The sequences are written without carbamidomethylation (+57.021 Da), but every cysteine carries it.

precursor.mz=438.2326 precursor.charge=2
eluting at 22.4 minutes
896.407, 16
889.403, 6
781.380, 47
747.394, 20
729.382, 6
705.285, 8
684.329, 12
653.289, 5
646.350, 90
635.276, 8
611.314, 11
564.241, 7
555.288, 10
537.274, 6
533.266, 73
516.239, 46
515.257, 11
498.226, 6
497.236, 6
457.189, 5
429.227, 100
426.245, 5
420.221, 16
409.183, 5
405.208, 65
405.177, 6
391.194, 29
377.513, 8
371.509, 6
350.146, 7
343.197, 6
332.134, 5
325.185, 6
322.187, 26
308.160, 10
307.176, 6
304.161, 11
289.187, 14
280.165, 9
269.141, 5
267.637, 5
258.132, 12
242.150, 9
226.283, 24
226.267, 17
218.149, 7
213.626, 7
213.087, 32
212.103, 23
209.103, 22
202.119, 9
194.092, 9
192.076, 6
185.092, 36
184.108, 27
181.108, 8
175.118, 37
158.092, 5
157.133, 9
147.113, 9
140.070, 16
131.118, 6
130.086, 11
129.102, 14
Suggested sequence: QTLQTER [near certain, 99%]
Modified residues: none
Calculated monoisotopic mass: 874.4508 Da
Precursor mass error: -0.2 ppm
Intensity explained: 51%
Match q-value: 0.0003
Neutral mass: 874.451 Da
Order not shown by the fragments: none
Marked peaks: y1 175.118; y2 304.161; y3 405.208; y4 533.266; y5 646.350; y6 747.394; b3 343.197; y1-NH3 158.092; y4-H2O 515.257; y4-NH3 516.239; y4-H2O^2+ 258.132; y6-H2O 729.382; b2-H2O 212.103; b2-NH3 213.087; b3-H2O 325.185; a2 202.119; precursor-H2O^2+ 429.227; internal LQ 242.150

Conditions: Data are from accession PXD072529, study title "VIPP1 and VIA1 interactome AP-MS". The study's record names Synechocystis sp. PCC 6803 and Chlamydomonas reinhardtii. Sample conditions: extract: co-immunoprecipitation eluate, in-gel trypsin digest. Protein digestion was performed with trypsin. Fragmentation was carried out by HCD.